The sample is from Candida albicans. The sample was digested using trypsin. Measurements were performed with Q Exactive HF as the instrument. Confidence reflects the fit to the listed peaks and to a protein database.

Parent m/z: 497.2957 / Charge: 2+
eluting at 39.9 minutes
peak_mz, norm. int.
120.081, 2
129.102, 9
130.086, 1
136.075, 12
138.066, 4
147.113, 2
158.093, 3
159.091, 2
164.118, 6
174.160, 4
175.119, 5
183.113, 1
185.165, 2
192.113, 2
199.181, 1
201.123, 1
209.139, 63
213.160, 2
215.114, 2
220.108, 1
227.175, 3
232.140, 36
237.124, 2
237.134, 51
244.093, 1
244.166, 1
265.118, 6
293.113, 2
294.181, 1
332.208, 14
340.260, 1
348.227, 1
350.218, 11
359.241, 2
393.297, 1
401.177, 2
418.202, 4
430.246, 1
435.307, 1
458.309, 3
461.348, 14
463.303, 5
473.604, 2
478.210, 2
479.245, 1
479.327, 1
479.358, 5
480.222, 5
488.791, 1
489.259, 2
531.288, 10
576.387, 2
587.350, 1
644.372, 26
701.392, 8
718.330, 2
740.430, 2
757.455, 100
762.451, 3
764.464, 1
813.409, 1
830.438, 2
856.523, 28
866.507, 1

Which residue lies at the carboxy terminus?
Residue: arginine (R).

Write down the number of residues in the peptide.
9 amino acid residues.

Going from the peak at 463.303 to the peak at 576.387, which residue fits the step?
The peaks are 113.084 apart, matching leucine or isoleucine (L/I) with residue mass 113.084.

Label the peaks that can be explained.
y1+ (175.12), y2+ (232.14), y4+ (418.20), y5+ (531.29), y6+ (644.37), y7+ (757.46), y8+ (856.52), b2+ (237.13), b3+ (350.22), b4+ (463.30), b5+ (576.39), b7+ (762.45), y1-NH3+ (158.09), y2-NH3+ (215.11), y4-NH3+ (401.18), y7-NH3+ (740.43), b3-H2O+ (332.21), a2+ (209.14), a4+ (435.31), int(VI-CO) (185.17), int(IL-CO) (199.18), int(VI) (213.16), int(IL) (227.18), int(ADG) (244.09), int(ILL) (340.26)

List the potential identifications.
HVILLADGR, very strong

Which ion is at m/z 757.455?
m/z 757.455 = y7+; the last 7 residues (ILLADGR), charge 1+.

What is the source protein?
Adenosylhomocysteinase (SAH1, P83783), residues 339 to 347.

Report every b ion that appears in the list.
b2, b3, b4, b5 and b7.

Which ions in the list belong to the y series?
y1, y2, y4, y5, y6, y7 and y8.